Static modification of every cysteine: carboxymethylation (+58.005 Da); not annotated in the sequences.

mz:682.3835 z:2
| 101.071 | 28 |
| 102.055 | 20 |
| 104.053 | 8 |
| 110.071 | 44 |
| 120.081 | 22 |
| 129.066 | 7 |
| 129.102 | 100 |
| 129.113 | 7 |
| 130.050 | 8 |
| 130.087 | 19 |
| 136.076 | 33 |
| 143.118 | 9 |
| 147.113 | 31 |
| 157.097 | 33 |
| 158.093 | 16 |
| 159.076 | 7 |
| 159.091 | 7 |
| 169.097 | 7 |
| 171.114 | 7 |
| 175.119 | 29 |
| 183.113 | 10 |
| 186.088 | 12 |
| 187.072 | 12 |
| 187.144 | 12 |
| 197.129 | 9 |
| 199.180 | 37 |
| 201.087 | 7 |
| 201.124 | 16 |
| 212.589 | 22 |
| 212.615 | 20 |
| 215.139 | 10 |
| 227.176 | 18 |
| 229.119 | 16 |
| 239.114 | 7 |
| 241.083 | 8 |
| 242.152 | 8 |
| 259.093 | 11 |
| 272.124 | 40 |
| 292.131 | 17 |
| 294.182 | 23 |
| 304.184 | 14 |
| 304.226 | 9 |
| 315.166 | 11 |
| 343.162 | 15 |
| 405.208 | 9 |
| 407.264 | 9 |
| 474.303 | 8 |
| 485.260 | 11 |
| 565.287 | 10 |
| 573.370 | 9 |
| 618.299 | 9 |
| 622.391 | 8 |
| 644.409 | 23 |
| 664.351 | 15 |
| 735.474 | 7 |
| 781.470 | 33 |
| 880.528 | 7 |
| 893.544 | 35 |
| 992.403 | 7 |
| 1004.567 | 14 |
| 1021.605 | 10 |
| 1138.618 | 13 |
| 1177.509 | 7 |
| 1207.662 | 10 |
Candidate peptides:
#1 GVDAQGTLSKIFK (99%)
Modified residues: none
Formula: C61H102N16O19
Calculated monoisotopic mass: 1362.7507 Da
Share of listed intensity explained: 39%
Protein: Myelin basic protein (MBP, A0A5F4WE24)
Organism: Callithrix jacchus
Precursor neutral mass: 1362.752 Da
Stretches of unproven order: G1-V2, G6-T7, S9-K10
Peaks accounted for: 101.071 [imm Q] | 120.081 [imm F] | 129.102 [a2] | 130.087 [y1-NH3] | 147.113 [y1] | 157.097 [b2] | 272.124 [b3] | 294.182 [y2] | 315.166 [a4] | 343.162 [b4] | 407.264 [y3] | 622.391 [y5] | 735.474 [y6] | 893.544 [y8] | 1004.567 [y9-NH3] | 1021.605 [y9] | 1207.662 [y11]

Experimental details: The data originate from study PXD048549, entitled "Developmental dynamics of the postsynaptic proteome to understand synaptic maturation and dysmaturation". Species listed for the study: Callithrix jacchus and Mus musculus. The sample: health: normal; time: adult; extract: postsynaptic density fraction. Protease for the digest: trypsin. The instrument in this experiment was Q Exactive HF-X; ions were fragmented by HCD.